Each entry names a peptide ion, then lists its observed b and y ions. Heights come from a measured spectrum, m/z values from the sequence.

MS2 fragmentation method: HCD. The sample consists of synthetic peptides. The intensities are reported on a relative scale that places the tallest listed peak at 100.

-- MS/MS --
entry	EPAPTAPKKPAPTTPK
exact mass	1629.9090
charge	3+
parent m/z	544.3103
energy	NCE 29
Ion m/z;relative abundance;assignment
147.1128;7;y1
227.1026;3;b2
244.1656;51;y2
272.1605;12;y5++
298.1397;1;b3
345.2133;3;y3
356.2054;54;y7++
420.2529;13;y8++
446.2609;8;y4
532.8268;45;y10++
543.3137;60;y5
544.8086;24;b11++
568.3453;32;y11++
614.3508;12;y6
618.8691;34;y12++
667.3956;100;y13++
702.9141;62;y14++
711.4036;85;y7
742.9090;9;b15++
792.4250;3;b8
839.4985;3;y8
1064.6462;8;y10

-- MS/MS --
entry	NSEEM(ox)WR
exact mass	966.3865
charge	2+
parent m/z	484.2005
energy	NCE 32
Ion m/z;relative abundance;assignment
175.1190;35;y1
202.0822;39;b2
319.1418;2;y4++
331.1248;9;b3
361.1983;44;y2
427.1791;3;y6++
460.1674;2;b4
508.2337;45;y3
637.2762;100;y4
766.3188;71;y5
853.3509;26;y6

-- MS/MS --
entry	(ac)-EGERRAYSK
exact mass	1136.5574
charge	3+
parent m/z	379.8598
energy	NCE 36
Ion m/z;relative abundance;assignment
147.1128;73;y1
199.1077;27;y3++
229.0819;17;b2
234.1448;32;y2
335.6670;100;b5++
371.1855;48;b6++
390.7274;28;y6++
397.2082;33;y3
452.7172;44;b7++
483.7594;33;y8++
496.2332;56;b8++
741.3638;15;b6

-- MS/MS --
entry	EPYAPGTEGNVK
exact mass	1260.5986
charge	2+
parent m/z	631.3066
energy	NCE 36
Ion m/z;relative abundance;assignment
147.1128;7;y1
227.1026;5;b2
246.1812;4;y2
360.2242;5;y3
390.1660;2;b3
401.2087;27;y8++
417.2456;20;y4
461.2031;4;b4
546.2882;9;y5
558.2559;3;b5
647.3359;8;y6
704.3574;25;y7
801.4101;100;y8
872.4472;12;y9
1035.5105;5;y10

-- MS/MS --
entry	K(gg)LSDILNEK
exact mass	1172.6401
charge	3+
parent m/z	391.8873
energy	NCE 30
Ion m/z;relative abundance;assignment
147.1128;23;y1
252.1448;4;y4++
276.1554;24;y2
356.2292;29;b2
390.1983;66;y3
443.2613;11;b3
503.2824;100;y4
558.2882;38;b4
616.3665;33;y5
671.3723;17;b5
731.3934;25;y6
818.4254;14;y7
931.5095;2;y8

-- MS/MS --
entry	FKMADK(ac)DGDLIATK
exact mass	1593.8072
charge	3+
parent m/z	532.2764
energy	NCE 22
Ion m/z;relative abundance;assignment
147.1128;12;y1
216.6445;3;y4++
248.1605;20;y2
273.1865;8;y5++
276.1707;29;b2
297.1412;1;b5++
319.1976;63;y3
330.7000;2;y6++
359.2107;5;y7++
382.1940;50;b6++
407.2112;6;b3
416.7242;10;y8++
432.2816;58;y4
439.7075;94;b7++
468.2182;16;b8++
478.2483;16;b4
501.7769;30;y9++
525.7317;51;b9++
545.3657;50;y5
559.2904;25;y10++
582.2737;21;b10++
593.2752;21;b5
594.8090;8;y11++
638.8157;12;b11++
660.3292;28;y12++
660.3926;19;y6
674.3343;6;b12++
717.4141;100;y7
724.3767;32;y13++
724.8582;13;b13++
763.3807;16;b6
832.4411;79;y8
878.4077;13;b7
935.4291;3;b8
1050.4561;20;b9
1163.5402;14;b10

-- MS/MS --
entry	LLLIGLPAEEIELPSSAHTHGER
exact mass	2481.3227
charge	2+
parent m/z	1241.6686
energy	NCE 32
Ion m/z;relative abundance;assignment
175.1190;5;y1
227.1754;44;b2
340.2595;33;b3
361.1830;12;y3
453.3435;4;b4
498.2419;10;y4
510.3650;71;b5
599.2896;11;y5
623.4490;14;b6
736.3485;12;y6
807.3856;5;y7
881.9214;2;y16++
894.4177;5;y8
930.4478;51;y17++
981.4497;4;y9
986.9898;7;y18++
1015.5005;12;y19++
1049.6241;4;b10
1072.0426;11;y20++
1078.5024;100;y10
1128.5846;6;y21++
1185.1266;2;y22++
1191.5865;28;y11
1291.7507;4;b12
1320.6292;28;y12
1433.7131;17;y13
1562.7557;13;y14
1691.7983;6;y15
1762.8354;6;y16
1859.8882;81;y17

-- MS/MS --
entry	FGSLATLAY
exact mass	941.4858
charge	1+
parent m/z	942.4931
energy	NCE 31
Ion m/z;relative abundance;assignment
182.0812;18;y1
205.0972;25;b2
253.1183;65;y2
292.1292;100;b3
366.2024;10;y3
405.2133;33;b4
467.2500;8;y4
476.2504;49;b5
577.2980;47;b6
690.3821;43;b7
761.4192;22;b8

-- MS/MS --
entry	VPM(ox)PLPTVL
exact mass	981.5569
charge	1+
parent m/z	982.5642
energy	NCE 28
Ion m/z;relative abundance;assignment
197.1284;4;b2
231.1703;2;y2
344.1638;12;b3
429.2708;56;y4
441.2166;6;b4
554.3007;100;b5
639.4076;54;y6
752.4011;17;b7
786.4430;12;y7
851.4695;33;b8
883.4957;20;y8

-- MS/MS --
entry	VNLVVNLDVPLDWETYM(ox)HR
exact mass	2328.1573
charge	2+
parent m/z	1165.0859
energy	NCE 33
Ion m/z;relative abundance;assignment
175.1190;8;y1
214.1186;63;b2
312.1779;5;y2
327.2027;100;b3
426.2711;51;b4
459.2133;5;y3
525.3395;11;b5
639.3824;5;b6
682.3086;4;y10++
723.3243;6;y5
731.8428;2;y11++
752.4665;9;b7
852.3669;5;y6
867.4935;8;b8
966.5618;3;b9
1038.4462;16;y7
1153.4731;5;y8
1266.5571;2;y9
1363.6100;44;y10
1462.6783;7;y11
1577.7053;8;y12
1690.7894;2;y13
1804.8323;2;y14

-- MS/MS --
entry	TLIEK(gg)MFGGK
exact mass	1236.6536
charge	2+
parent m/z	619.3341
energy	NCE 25
Ion m/z;relative abundance;assignment
147.1128;5;y1
204.1343;6;y2
215.1390;59;b2
261.1557;18;y3
328.2231;13;b3
408.2242;14;y4
455.7262;4;y7++
457.2657;6;b4
512.2682;95;y8++
539.2646;16;y5
568.8102;13;y9++
699.4036;6;b5
781.4025;27;y6
830.4440;7;b6
910.4451;75;y7
977.5125;9;b7
1023.5292;100;y8
1034.5339;6;b8
1091.5554;4;b9

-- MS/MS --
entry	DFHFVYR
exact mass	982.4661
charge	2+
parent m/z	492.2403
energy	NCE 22
Ion m/z;relative abundance;assignment
175.1190;3;y1
263.1026;3;b2
338.1823;5;y2
361.1927;100;y5++
400.1616;27;b3
434.7269;37;y6++
437.2507;13;y3
547.2300;6;b4
584.3191;49;y4
646.2984;4;b5
721.3780;14;y5
809.3617;2;b6